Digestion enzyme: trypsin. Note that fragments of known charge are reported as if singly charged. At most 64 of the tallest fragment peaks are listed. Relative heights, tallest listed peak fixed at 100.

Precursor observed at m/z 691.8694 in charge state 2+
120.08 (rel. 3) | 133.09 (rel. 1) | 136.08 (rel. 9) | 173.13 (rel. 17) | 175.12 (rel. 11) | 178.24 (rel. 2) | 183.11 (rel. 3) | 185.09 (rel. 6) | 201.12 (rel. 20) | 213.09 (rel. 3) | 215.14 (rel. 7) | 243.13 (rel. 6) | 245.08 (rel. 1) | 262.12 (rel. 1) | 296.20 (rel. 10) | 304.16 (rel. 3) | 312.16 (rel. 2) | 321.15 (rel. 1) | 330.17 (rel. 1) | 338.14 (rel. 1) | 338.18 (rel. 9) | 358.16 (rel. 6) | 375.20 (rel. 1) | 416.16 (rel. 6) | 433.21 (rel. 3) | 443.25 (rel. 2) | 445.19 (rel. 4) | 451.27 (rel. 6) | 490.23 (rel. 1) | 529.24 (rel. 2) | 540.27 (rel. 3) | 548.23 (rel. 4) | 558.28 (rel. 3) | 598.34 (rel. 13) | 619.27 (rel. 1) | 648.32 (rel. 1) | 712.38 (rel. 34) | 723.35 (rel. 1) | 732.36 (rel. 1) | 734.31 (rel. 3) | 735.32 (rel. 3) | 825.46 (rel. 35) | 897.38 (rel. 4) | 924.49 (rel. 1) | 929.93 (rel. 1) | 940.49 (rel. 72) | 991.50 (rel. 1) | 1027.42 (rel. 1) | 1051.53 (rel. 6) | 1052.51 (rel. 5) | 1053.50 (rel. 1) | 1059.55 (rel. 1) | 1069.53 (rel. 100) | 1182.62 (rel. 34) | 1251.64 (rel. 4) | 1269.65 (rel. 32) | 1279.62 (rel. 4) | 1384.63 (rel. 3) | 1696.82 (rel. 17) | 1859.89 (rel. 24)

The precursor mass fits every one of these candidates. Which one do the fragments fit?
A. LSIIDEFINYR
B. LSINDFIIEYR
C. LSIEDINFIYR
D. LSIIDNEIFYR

C, LSIEDINFIYR. For the b and y ions, the match counts are 7 for A, 6 for B, 13 for C and 7 for D.

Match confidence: near certain, 99%
Assignments:
- imm(F), 120.08
- imm(Y), 136.08
- a(2), 173.13
- y(1), 175.12
- b(2)-H2O, 183.11
- b(2), 201.12
- int(IE-CO), 215.14
- int(IE), 243.13
- int(ED), 245.08
- int(NF), 262.12
- b(3)-H2O, 296.20
- int(SIE-H2O), 312.16
- y(2)-NH3, 321.15
- int(SIE), 330.17
- y(2), 338.18
- int(IED), 358.16
- int(INF), 375.20
- b(4), 443.25
- int(SIED), 445.19
- y(3), 451.27
- int(DINF), 490.23
- b(5)-H2O, 540.27
- b(5), 558.28
- y(4), 598.34
- y(5), 712.38
- y(6), 825.46
- y(7), 940.49
- y(8)-H2O, 1051.53
- y(8)-NH3, 1052.51
- y(8), 1069.53
- y(9), 1182.62
- y(10)-H2O, 1251.64
- y(10), 1269.65